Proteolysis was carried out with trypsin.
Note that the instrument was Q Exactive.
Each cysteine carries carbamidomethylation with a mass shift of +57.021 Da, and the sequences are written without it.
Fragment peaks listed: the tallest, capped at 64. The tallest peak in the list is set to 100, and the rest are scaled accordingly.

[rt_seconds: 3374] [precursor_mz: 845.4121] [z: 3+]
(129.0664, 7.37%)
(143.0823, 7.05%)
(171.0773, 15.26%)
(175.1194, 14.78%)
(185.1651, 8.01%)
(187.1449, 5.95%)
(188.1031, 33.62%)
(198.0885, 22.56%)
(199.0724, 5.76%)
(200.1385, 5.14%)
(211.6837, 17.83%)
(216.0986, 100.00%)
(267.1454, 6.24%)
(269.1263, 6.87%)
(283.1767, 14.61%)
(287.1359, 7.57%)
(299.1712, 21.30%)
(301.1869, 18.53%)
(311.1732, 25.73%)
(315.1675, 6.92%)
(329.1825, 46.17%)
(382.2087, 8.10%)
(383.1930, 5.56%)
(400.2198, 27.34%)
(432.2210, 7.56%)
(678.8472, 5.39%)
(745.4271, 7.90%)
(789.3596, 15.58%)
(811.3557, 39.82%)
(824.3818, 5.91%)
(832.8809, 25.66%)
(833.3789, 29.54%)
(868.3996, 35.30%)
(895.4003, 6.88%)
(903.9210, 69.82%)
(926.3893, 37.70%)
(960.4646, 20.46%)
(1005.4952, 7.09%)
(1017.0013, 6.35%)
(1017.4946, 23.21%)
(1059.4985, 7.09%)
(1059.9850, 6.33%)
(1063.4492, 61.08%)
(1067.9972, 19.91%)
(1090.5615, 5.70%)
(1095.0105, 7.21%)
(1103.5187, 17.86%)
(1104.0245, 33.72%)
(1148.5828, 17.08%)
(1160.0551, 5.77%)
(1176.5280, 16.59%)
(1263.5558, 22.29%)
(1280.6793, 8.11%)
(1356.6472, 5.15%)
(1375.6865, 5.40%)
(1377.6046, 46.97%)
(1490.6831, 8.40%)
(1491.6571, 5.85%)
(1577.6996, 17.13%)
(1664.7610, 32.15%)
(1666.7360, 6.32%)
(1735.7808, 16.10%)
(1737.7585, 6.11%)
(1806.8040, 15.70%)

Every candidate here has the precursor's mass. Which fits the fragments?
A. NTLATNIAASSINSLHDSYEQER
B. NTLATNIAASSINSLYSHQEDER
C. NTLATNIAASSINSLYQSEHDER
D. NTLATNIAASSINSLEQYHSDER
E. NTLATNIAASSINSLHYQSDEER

The answer is NTLATNIAASSINSLHDSYEQER, option A.

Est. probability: 0.99
Peaks accounted for:
- int AA, 143.0823
- y1, 175.1194
- a2, 188.1031
- b2-H2O, 198.0885
- b2-NH3, 199.0724
- b2, 216.0986
- y2-NH3, 287.1359
- int NIA, 299.1712
- a3, 301.1869
- b3-H2O, 311.1732
- int SIN, 315.1675
- b3, 329.1825
- b4-H2O, 382.2087
- b4-NH3, 383.1930
- b4, 400.2198
- y3, 432.2210
- y13²⁺, 789.3596
- y6, 811.3557
- y14-NH3²⁺, 824.3818
- y14²⁺, 832.8809
- y14²⁺+i, 833.3789
- y15²⁺, 868.3996
- y16-NH3²⁺, 895.4003
- y16²⁺, 903.9210
- y7, 926.3893
- y17²⁺, 960.4646
- y18²⁺, 1017.4946
- y19-NH3²⁺, 1059.4985
- y8, 1063.4492
- y19²⁺, 1067.9972
- y20-NH3²⁺, 1095.0105
- y20²⁺, 1103.5187
- y20²⁺+i, 1104.0245
- y21²⁺, 1160.0551
- y9, 1176.5280
- y10, 1263.5558
- y11, 1377.6046
- y12, 1490.6831
- y13, 1577.6996
- y14, 1664.7610
- y15, 1735.7808
- y16, 1806.8040